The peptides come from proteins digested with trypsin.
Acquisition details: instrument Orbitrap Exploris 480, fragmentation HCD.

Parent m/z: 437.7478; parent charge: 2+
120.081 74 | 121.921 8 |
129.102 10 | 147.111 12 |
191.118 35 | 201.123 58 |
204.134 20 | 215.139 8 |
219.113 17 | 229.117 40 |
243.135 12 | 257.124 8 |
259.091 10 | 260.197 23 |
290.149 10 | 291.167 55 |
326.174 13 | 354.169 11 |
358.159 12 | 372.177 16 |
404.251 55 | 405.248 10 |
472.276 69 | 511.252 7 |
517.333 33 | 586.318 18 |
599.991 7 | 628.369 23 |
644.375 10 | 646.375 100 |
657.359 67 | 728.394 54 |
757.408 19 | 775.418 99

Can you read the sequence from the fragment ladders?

The 2+ precursor ion, m/z 437.7478, has neutral mass 873.481 Da.

From a start of water plus a proton (19.018), the y ions read from the C-terminal end:
y1 147.111: +128.093 = K
y2 204.134: +57.023 = G
y3 291.167: +87.033 = S
y4 404.251: +113.084 = L/I
y5 517.333: +113.082 = L/I
y6 646.375: +129.042 = E
y7 775.418: +129.043 = E
From the last y ion to the whole peptide (MH+): 99.07 = V

With a proton (1.007) as the starting point, the b ladder from the N-terminus reads:
b2 229.117: +228.110 = maybe D + L/I, or E + V, or M + P; order not shown
b3 358.159: +129.042 = E

With a calculated mass of 873.481 Da, VEEILSGK is the matched peptide. Telling L from I takes more than these masses.

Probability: 99%
Fragment annotation: 129.102 [y1-H2O], 147.111 [y1], 201.123 [a2], 204.134 [y2], 215.139 [internal-EI-CO], 229.117 [b2], 243.135 [internal-EI], 259.091 [internal-EE], 291.167 [y3], 358.159 [b3], 372.177 [internal-EEI], 404.251 [y4], 517.333 [y5], 628.369 [y6-H2O], 646.375 [y6], 757.408 [y7-H2O], 775.418 [y7]